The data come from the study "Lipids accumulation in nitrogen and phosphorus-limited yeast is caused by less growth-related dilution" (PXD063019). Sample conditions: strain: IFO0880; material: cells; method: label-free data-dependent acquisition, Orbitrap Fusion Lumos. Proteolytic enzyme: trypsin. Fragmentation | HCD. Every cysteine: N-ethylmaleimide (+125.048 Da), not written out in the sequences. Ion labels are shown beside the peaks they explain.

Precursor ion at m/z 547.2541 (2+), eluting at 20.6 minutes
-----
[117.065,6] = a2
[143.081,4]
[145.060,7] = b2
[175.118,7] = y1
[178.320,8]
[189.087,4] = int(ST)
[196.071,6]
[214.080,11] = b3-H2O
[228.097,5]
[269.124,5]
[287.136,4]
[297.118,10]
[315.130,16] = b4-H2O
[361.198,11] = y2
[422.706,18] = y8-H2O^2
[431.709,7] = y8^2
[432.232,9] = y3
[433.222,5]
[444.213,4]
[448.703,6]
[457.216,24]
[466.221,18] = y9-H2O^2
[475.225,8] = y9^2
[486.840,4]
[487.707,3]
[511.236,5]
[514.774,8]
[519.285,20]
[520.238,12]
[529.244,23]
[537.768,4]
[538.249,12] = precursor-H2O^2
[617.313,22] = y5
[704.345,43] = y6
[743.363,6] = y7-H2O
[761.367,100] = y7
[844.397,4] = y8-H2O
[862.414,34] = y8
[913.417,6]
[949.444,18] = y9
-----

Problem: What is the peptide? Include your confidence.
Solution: GSSTGSANAWR, probability 99%